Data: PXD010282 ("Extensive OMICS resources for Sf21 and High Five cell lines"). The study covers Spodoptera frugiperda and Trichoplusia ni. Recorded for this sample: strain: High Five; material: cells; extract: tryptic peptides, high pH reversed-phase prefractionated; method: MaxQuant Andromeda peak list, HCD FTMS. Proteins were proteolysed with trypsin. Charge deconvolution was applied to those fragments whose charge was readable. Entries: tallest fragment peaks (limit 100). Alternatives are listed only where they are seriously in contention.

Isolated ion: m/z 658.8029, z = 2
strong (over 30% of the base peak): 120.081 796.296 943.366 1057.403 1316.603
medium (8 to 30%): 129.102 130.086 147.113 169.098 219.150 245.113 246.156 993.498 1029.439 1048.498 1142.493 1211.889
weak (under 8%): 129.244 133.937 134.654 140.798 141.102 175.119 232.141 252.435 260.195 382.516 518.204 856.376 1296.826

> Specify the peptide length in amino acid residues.
10 amino acid residues.

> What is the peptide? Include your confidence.
MRDDYDFNIK 0.98

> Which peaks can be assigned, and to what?
y1 147.113, y2 260.195, y8 1029.439, b4 518.204, b6 796.296, b7 943.366, b8 1057.403, y1-H2O 129.102, y1-NH3 130.086, F immonium 120.081

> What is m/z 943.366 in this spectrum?
It is b7 at m/z 943.366: the first 7 residues (MRDDYDF), charge 1+.